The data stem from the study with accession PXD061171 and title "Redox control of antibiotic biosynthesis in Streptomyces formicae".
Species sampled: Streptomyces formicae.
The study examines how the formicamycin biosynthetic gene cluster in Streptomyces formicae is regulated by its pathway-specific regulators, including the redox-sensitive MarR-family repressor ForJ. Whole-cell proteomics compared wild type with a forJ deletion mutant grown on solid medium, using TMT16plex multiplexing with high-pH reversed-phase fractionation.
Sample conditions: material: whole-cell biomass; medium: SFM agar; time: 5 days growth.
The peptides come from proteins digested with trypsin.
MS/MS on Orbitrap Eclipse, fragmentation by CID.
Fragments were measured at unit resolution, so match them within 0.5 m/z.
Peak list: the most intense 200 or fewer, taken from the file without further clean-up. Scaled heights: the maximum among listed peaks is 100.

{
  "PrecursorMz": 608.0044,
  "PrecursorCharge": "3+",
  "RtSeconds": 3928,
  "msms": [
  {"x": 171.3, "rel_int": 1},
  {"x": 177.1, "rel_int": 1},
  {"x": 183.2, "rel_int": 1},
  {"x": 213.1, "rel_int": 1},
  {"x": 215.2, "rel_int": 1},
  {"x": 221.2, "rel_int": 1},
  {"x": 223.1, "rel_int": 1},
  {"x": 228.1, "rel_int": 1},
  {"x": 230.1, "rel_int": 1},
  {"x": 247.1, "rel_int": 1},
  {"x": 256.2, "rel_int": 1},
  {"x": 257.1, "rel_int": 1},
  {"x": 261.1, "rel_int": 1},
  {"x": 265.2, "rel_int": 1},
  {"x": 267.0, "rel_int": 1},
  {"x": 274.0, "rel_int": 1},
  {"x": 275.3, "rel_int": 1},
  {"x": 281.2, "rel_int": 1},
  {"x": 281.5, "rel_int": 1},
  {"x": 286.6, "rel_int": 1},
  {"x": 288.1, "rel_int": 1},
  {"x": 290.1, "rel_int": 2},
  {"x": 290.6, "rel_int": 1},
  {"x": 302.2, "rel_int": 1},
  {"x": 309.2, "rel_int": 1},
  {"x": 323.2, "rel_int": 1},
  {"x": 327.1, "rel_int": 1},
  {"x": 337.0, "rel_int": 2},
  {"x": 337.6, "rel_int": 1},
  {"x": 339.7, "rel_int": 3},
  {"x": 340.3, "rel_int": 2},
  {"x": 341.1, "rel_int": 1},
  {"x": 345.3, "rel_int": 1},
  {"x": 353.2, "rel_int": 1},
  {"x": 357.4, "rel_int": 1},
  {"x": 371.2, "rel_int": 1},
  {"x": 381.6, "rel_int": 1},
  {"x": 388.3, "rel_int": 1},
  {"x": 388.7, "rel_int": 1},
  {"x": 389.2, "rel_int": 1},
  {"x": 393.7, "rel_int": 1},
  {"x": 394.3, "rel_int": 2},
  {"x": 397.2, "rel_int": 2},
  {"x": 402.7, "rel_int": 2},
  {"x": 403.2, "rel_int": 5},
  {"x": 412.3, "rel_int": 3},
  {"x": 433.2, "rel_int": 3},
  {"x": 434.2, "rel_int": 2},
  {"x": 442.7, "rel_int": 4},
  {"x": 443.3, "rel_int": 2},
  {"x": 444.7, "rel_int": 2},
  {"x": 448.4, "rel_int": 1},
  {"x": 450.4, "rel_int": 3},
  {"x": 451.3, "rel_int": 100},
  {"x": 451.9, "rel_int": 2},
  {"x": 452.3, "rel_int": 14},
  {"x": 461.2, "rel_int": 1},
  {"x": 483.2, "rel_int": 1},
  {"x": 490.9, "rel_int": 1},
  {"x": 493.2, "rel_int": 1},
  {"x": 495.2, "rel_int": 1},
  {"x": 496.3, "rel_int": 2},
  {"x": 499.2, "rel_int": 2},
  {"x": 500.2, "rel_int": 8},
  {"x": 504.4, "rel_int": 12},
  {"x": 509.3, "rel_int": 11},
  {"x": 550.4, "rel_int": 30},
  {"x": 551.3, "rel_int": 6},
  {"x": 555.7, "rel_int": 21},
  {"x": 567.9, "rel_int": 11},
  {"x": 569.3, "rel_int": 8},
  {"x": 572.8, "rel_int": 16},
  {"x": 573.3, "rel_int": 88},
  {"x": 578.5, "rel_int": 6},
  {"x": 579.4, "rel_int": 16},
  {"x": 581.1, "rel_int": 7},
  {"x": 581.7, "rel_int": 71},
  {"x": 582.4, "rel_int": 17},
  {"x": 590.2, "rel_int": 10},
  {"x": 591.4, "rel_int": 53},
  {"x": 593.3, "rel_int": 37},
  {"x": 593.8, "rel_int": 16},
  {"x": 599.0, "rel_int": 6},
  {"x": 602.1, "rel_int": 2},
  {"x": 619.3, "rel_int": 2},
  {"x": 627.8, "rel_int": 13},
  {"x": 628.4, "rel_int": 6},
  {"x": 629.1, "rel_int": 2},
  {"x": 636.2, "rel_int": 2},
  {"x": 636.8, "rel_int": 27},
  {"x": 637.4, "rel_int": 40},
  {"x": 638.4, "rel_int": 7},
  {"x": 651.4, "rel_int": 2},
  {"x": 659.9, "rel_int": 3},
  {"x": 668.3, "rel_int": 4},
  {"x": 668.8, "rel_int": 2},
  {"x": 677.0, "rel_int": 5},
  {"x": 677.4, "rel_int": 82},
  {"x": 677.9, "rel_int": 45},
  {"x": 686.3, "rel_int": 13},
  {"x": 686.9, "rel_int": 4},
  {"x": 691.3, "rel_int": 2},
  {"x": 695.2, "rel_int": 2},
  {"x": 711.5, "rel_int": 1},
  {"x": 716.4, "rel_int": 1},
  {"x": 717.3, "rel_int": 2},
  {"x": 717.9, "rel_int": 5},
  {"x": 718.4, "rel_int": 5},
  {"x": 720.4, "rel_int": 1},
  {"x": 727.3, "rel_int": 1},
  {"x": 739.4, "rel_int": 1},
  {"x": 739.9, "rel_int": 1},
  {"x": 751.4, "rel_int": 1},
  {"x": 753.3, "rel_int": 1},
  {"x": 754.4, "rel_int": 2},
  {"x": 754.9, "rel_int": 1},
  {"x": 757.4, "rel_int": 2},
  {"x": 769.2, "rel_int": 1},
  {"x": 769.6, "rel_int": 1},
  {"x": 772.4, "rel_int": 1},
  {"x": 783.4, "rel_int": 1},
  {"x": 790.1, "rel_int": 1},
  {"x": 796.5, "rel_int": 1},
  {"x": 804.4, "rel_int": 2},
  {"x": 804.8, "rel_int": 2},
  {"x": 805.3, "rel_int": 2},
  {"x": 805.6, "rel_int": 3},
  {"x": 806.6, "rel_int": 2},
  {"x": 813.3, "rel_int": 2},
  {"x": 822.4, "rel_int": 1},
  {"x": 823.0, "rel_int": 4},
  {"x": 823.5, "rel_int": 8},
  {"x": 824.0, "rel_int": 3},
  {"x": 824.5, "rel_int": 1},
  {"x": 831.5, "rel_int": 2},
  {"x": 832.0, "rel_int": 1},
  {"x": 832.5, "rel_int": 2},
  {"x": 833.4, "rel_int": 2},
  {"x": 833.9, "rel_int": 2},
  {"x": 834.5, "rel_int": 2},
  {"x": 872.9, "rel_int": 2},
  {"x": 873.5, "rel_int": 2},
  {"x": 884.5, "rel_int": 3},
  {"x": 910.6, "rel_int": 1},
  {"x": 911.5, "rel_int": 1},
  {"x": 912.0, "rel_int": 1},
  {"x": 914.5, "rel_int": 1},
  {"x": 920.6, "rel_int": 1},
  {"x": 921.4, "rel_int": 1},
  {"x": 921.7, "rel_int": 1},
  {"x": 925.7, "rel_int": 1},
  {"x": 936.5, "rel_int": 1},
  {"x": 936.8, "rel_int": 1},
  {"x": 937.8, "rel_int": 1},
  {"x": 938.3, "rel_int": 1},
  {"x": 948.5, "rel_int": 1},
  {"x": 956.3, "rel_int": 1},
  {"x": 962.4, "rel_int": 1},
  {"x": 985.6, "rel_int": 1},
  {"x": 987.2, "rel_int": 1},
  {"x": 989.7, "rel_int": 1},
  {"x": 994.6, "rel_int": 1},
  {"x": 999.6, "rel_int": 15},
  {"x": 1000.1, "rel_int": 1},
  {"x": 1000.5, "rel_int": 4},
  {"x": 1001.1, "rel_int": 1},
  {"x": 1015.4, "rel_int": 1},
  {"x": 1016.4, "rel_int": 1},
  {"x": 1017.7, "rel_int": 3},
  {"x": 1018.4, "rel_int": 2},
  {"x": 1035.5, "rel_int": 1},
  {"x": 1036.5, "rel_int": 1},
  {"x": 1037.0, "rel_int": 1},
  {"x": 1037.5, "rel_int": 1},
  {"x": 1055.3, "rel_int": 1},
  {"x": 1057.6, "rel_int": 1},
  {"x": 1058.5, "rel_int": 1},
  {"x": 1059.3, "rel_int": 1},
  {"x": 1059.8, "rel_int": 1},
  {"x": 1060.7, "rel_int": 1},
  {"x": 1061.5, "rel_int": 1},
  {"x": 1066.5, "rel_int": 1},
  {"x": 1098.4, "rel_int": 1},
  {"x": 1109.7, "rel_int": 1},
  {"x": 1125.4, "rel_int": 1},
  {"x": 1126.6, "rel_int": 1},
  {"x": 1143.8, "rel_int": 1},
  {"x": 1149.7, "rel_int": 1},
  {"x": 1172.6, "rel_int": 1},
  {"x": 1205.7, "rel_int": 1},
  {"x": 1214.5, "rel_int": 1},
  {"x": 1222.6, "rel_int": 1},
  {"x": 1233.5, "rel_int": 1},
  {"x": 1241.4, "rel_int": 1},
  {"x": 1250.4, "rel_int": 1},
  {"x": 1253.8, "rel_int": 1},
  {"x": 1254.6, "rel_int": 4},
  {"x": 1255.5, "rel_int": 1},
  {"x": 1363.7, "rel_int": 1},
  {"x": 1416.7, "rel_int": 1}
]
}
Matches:
1) (+304.21)-QAPPDADWSVK(+304.21) (0.99)
Mods: a TMTpro tag on the N-terminus and a TMTpro tag on K11
Formula: C70[13C]14H130N16[15N]4O24
Mass error: -0.2 ppm
Explained intensity: 50%
Cleavages seen: 7 of 10
From protein: Ribosomal-protein-alanine acetyltransferase (KY5_3833, A0A291QAW8)
Protein's organism: Streptomyces formicae
Observed mass: 1820.991 Da
Marked peaks: y4²⁺ at 412.3 | b1 at 433.2 | b6²⁺ at 442.7 | y1 at 451.3 | y6-H2O²⁺ at 496.3 | b7²⁺ at 500.2 | b2 at 504.4 | y2 at 550.4 | y2 iso1 at 551.3 | a3 at 573.3 | b8²⁺ at 593.3 | y3-H2O at 619.3 | b9-H2O²⁺ at 627.8 | b9²⁺ at 636.8 | y3 at 637.4 | y3 iso1 at 638.4 | y9²⁺ at 659.9 | b10-H2O²⁺ at 677.4 | b10²⁺ or y10-H2O²⁺ at 686.3 | y4-H2O at 805.6 | y4 at 823.5 | b6 at 884.5 | b7 at 999.6 | b9-H2O at 1254.6 | b9-H2O iso1 at 1255.5